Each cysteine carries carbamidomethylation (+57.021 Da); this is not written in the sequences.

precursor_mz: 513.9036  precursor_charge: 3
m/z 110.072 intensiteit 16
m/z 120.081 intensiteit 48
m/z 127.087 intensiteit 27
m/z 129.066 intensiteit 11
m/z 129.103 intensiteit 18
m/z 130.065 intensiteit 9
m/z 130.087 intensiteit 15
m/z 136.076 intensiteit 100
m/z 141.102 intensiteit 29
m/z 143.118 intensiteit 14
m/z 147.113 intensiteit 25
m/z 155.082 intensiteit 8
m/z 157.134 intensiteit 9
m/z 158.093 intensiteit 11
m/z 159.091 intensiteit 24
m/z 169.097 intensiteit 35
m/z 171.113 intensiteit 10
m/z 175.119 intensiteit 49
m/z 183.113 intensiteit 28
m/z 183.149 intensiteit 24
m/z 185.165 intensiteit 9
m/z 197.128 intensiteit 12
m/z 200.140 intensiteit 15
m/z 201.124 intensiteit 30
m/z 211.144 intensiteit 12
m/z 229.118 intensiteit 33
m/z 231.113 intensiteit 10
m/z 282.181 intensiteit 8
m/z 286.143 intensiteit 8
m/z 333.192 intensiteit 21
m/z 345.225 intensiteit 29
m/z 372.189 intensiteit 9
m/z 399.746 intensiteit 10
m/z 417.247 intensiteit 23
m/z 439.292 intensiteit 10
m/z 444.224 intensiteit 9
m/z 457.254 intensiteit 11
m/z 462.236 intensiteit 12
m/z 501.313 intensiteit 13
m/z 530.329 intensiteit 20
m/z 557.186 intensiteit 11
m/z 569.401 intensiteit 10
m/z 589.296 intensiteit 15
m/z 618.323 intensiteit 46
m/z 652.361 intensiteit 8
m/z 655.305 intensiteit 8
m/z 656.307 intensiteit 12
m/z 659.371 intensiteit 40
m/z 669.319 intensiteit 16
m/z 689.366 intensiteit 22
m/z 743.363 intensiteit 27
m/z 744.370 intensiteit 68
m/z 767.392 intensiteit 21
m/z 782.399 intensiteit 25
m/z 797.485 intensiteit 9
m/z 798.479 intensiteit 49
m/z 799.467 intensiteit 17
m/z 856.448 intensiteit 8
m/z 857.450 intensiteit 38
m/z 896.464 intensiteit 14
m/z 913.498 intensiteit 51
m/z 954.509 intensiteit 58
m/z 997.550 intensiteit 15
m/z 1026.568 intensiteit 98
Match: ENSEDIYAGVEWK (prob. 0.90)
Elemental formula: C68H98N16O25 | Theoretical neutral mass: 1538.6889 Da | Matched intensity: 20% | Bonds covered: 5 of 12 | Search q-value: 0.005 | From protein: Isocitrate dehydrogenase [NADP] (icd, Q02NB5) | Location: 156-168 | Residues the ladder does not order: E1-Y7, G9-V10
Fragment matches:
m/z 110.072 intensiteit 16 <?>
m/z 120.081 intensiteit 48 <?>
m/z 127.087 intensiteit 27 <?>
m/z 129.066 intensiteit 11 <?>
m/z 129.103 intensiteit 18 <y1-H2O>
m/z 130.065 intensiteit 9 <?>
m/z 130.087 intensiteit 15 <y1-NH3>
m/z 136.076 intensiteit 100 <immonium Y>
m/z 141.102 intensiteit 29 <?>
m/z 143.118 intensiteit 14 <?>
m/z 147.113 intensiteit 25 <y1>
m/z 155.082 intensiteit 8 <?>
m/z 157.134 intensiteit 9 <?>
m/z 158.093 intensiteit 11 <?>
m/z 159.091 intensiteit 24 <immonium W>
m/z 169.097 intensiteit 35 <?>
m/z 171.113 intensiteit 10 <?>
m/z 175.119 intensiteit 49 <?>
m/z 183.113 intensiteit 28 <?>
m/z 183.149 intensiteit 24 <?>
m/z 185.165 intensiteit 9 <?>
m/z 197.128 intensiteit 12 <?>
m/z 200.140 intensiteit 15 <?>
m/z 201.124 intensiteit 30 <?>
m/z 211.144 intensiteit 12 <?>
m/z 229.118 intensiteit 33 <?>
m/z 231.113 intensiteit 10 <?>
m/z 282.181 intensiteit 8 <?>
m/z 286.143 intensiteit 8 <?>
m/z 333.192 intensiteit 21 <y2>
m/z 345.225 intensiteit 29 <?>
m/z 372.189 intensiteit 9 <?>
m/z 399.746 intensiteit 10 <?>
m/z 417.247 intensiteit 23 <?>
m/z 439.292 intensiteit 10 <?>
m/z 444.224 intensiteit 9 <y3-H2O>
m/z 457.254 intensiteit 11 <?>
m/z 462.236 intensiteit 12 <y3>
m/z 501.313 intensiteit 13 <?>
m/z 530.329 intensiteit 20 <?>
m/z 557.186 intensiteit 11 <b5-H2O>
m/z 569.401 intensiteit 10 <?>
m/z 589.296 intensiteit 15 <?>
m/z 618.323 intensiteit 46 <y5>
m/z 652.361 intensiteit 8 <?>
m/z 655.305 intensiteit 8 <?>
m/z 656.307 intensiteit 12 <?>
m/z 659.371 intensiteit 40 <?>
m/z 669.319 intensiteit 16 <?>
m/z 689.366 intensiteit 22 <y6>
m/z 743.363 intensiteit 27 <?>
m/z 744.370 intensiteit 68 <?>
m/z 767.392 intensiteit 21 <?>
m/z 782.399 intensiteit 25 <?>
m/z 797.485 intensiteit 9 <?>
m/z 798.479 intensiteit 49 <?>
m/z 799.467 intensiteit 17 <?>
m/z 856.448 intensiteit 8 <?>
m/z 857.450 intensiteit 38 <?>
m/z 896.464 intensiteit 14 <?>
m/z 913.498 intensiteit 51 <?>
m/z 954.509 intensiteit 58 <?>
m/z 997.550 intensiteit 15 <?>
m/z 1026.568 intensiteit 98 <?>

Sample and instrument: The sample originates from Pseudomonas aeruginosa BWHPSA046. Digestion enzyme: trypsin. Spectra were acquired on Q Exactive Plus. Fragment peaks have been charge-reduced to 1+ wherever their charge could be determined.